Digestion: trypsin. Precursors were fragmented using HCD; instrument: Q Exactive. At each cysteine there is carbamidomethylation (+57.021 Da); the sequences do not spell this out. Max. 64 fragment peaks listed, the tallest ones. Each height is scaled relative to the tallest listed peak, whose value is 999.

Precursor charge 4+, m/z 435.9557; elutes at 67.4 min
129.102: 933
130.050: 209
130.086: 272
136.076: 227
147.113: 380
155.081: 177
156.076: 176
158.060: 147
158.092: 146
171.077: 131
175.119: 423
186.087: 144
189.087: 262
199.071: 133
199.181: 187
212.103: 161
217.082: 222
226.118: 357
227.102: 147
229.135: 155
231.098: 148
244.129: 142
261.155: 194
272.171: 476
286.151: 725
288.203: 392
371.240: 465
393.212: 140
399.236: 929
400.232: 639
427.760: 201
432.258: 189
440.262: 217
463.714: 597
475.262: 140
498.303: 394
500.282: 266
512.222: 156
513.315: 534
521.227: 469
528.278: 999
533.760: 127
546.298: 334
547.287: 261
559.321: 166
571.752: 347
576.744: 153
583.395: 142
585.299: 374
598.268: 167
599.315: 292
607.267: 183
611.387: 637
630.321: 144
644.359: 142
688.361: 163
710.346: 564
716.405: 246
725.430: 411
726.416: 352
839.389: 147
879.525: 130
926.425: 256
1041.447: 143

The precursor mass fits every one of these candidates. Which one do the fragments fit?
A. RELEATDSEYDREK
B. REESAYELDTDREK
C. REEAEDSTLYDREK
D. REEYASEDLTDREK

A fits best. b and y ions matched: 15 for A, 4 for B, 5 for C and 4 for D.

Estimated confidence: 0.99
Peak assignments:
y1+: 147.113
y3+: 432.258
y4+: 547.287
y5+: 710.346
y6+: 839.389
y7+: 926.425
y7++: 463.714
y8+: 1041.447
y8++: 521.227
y9++: 571.752
y10++: 607.267
b2+: 286.151
b3+: 399.236
b4+: 528.278
b5+: 599.315
y1-H2O+: 129.102
y1-NH3+: 130.086
y8-H2O++: 512.222
y10-H2O++: 598.268
a3+: 371.240
a4+: 500.282
TD-CO internal: 189.087
TD-H2O internal: 199.071
TD internal: 217.082
immonium Y: 136.076